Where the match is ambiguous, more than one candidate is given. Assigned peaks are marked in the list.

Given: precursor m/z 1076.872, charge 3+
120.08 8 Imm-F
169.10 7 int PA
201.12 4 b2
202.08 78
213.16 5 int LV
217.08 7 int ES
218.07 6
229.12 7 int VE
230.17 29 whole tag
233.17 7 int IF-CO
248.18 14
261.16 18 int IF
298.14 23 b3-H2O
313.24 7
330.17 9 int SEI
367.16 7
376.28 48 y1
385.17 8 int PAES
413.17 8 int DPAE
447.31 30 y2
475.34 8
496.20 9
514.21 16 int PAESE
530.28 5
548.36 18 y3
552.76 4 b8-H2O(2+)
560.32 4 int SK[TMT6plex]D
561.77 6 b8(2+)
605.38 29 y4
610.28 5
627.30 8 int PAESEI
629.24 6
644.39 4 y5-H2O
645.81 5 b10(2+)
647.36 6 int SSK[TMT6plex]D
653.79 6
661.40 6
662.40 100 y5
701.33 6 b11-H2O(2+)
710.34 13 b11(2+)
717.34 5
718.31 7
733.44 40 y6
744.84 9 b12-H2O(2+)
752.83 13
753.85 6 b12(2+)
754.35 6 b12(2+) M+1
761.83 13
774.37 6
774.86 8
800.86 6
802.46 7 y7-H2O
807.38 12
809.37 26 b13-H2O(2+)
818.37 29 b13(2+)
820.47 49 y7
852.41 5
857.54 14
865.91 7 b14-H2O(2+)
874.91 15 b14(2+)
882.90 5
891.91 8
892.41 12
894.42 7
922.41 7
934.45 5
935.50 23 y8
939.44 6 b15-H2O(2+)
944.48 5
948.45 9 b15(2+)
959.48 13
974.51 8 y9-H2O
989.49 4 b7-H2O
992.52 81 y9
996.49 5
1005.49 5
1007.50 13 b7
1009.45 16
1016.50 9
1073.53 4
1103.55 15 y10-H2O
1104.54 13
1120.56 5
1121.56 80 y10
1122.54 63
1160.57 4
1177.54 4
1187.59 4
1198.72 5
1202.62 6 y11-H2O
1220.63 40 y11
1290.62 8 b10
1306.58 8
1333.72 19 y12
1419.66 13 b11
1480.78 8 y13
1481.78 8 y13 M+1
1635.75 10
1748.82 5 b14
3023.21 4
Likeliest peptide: LSDC[Carbamidomethyl]SSK[TMT6plex]DPAESEIFLVEGDSAGGTAK[TMT6plex] (prob. 0.65); else LSDC[Carbamidomethyl]SSK[TMT6plex]DPAESELFLVEGDSAGGTAK[TMT6plex] (prob. 0.30)
The sequence fits with Ile and with Leu.

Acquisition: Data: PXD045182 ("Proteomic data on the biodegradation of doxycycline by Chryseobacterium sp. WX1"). The origin of the sample is Chryseobacterium sp. P567. The sample: strain: WX1; material: cells; time: 24 h; medium: doxycycline degradation medium. The protease here was trypsin. Setup: Orbitrap Exploris 480, HCD.